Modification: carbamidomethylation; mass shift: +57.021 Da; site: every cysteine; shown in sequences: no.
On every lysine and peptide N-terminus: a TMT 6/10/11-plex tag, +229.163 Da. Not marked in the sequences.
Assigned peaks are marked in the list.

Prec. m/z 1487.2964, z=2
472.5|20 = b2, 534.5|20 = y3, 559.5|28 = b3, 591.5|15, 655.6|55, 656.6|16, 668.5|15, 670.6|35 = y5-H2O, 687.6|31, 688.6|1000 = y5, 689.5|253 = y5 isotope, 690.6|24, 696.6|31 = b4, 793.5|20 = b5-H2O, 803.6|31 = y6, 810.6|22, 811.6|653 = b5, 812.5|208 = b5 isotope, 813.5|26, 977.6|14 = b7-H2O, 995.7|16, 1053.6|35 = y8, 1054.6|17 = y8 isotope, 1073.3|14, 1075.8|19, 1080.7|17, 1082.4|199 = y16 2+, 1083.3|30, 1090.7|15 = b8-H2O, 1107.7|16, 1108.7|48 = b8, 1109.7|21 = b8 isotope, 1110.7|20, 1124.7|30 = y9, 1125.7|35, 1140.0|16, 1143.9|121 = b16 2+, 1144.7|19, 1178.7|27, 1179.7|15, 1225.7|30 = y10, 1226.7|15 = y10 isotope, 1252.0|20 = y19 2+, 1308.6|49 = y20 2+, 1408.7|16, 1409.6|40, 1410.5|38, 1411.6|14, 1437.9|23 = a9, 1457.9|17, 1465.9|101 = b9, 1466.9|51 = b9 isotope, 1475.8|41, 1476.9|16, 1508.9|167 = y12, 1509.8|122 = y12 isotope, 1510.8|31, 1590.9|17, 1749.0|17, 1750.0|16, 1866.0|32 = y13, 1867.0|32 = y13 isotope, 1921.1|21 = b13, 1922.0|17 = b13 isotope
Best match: EISHDPSLKPWTASYDPGSAK (prob. 0.99)
Modified residues: only the fixed ones; Calculated mass: 2972.5852 Da; Matched intensity: 83%; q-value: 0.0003; From protein: Carbonic anhydrase 3 (CA3, Q3SZX4); Organism: Bos taurus; Observed mass: 2972.578 Da

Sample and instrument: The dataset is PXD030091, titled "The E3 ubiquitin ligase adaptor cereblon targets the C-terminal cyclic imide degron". Species in the dataset: Homo sapiens and Bos taurus. Conditions of this sample: material: eye lens; extract: tryptic peptides, high-pH reversed-phase fraction; fraction: 4. The proteins were cleaved with trypsin. Fragmentation was carried out by CID, with Orbitrap Fusion Lumos as the instrument. Fragments were measured at unit resolution, so match them within 0.5 m/z.